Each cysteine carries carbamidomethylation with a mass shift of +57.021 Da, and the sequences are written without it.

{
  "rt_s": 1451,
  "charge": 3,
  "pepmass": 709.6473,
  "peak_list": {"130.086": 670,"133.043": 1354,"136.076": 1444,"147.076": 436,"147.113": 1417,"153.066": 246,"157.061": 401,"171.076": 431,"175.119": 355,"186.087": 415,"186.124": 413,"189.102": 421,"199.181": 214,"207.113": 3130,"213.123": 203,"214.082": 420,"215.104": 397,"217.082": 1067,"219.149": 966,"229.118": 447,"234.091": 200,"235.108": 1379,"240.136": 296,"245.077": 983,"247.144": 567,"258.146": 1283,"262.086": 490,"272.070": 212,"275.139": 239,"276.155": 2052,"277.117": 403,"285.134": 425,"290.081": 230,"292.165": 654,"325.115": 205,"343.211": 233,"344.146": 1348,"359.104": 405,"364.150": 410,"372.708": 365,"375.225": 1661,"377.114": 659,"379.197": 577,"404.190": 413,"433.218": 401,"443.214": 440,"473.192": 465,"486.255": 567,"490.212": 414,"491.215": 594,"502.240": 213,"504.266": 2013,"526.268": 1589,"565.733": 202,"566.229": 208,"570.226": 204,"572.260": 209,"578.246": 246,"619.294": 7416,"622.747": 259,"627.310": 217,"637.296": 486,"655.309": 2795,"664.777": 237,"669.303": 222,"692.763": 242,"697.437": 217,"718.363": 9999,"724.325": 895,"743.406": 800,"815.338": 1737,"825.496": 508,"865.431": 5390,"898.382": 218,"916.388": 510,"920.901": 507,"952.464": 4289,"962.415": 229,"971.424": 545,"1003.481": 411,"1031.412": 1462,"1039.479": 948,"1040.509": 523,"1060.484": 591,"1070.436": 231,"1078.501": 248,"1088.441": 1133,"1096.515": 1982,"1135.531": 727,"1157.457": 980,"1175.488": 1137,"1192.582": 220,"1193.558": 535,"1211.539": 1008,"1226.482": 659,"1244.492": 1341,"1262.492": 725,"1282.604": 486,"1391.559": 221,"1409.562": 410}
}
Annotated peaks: 147.11 (y_1 +K), 276.16 (y_2 +E), 375.23 (y_3 +V), 504.27 (y_4 +E), 619.29 (y_5 +D), 718.36 (y_6 +V), 865.43 (y_7 +F), 433.22 (y_7 2+), 952.46 (y_8 +S), 1096.52 (y_10 +GS), 1211.54 (y_11 +D), 292.17 (b_2 +KY), 379.20 (b_3 +S), 526.27 (b_4 +F), 655.31 (b_5 +E), 815.34 (b_6 +C), 916.39 (b_7 +T), 1031.41 (b_8 +D), 1088.44 (b_9 +G), 1262.49 (b_11 +SS), 1409.56 (b_12 +F), 130.09 (y_1-NH3), 258.15 (y_2-H2O), 486.26 (y_4-H2O), 1078.50 (y_10-H2O), 275.14 (b_2-NH3), 637.30 (b_5-H2O), 898.38 (b_7-H2O), 1070.44 (b_9-H2O), 1157.46 (b_10-H2O), 1244.49 (b_11-H2O), 622.75 (b_11-H2O 2+), 1391.56 (b_12-H2O), 627.31 (a_5), 207.11 (internal-SF-CO), 215.10 (internal-VD), 217.08 (internal-TD), 219.15 (internal-FV-CO), 229.12 (internal-EV), 234.09 (internal-CT-CO), 235.11 (internal-SF), 245.08 (internal-DE), 247.14 (internal-FV), 262.09 (internal-CT), 272.07 (internal-EC-H2O), 277.12 (internal-FE), 290.08 (internal-EC), 344.15 (internal-VDE), 359.10 (internal-CTD-H2O), 364.15 (internal-SFE), 377.11 (internal-CTD), 443.21 (internal-VDEV), 491.22 (internal-FVDE), 133.04 (imm. C(cam)), 136.08 (imm. Y)
First choice: KYSFECTDGSSFVDEVEK (near certain)
Modifications: only the fixed ones
Chemical formula: C92H135N21O35S
Calculated monoisotopic mass: 2125.9150 Da
Backbone bonds with an ion: 16 of 17
Protein's organism: Homo sapiens
Residues whose order the peaks leave open: K1-Y2

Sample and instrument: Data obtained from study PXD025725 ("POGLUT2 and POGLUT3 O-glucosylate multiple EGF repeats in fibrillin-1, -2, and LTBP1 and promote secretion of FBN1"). Organism of origin: Homo sapiens. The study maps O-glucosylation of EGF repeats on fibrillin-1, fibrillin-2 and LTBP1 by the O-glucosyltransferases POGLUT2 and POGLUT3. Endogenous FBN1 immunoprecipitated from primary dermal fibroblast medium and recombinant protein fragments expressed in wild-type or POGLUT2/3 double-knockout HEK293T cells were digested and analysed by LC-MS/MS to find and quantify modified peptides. Sample conditions: strain: HEK293T; material: recombinant protein purified from conditioned medium; genotype: wild type; protein: FBN1 C-terminal fragment. For digestion, trypsin was used. Fragmentation by HCD; spectra measured on Q Exactive.